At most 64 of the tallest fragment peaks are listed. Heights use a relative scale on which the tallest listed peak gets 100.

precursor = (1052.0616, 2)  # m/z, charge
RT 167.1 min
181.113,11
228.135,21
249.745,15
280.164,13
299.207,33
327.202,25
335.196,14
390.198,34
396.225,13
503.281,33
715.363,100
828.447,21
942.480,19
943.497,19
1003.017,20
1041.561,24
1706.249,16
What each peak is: 390.198 y4, 503.281 y5 +I, 715.363 y7 +PD, 828.447 y8 +L, 942.480 y9 +N, 1041.561 y10 +V, 228.135 b3 +LGG, 327.202 b4 +V, 299.207 a4
Proposed sequence: LGGVVASM(ox)AFIVNLPDIGGEK
Assignment confidence: very likely, 90%
Mods: oxidation on M8
Precursor error: +0.2 ppm
Matched intensity: 72%
Bond coverage: 8 of 20
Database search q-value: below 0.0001
From protein: Adenine phosphoribosyltransferase (apt, Q8KFM9)
Taxon: Chlorobaculum tepidum
Order not fixed by the main ion series: L1-G3, V5-I11, P15-D16, G18-K21

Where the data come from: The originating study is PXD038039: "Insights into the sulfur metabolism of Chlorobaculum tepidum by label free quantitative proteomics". Source organism: Chlorobaculum tepidum TLS. Conditions of this sample: material: whole cell lysate; time: 40 hours post incubation. Proteins were proteolysed with trypsin. Ion dissociation was performed by HCD.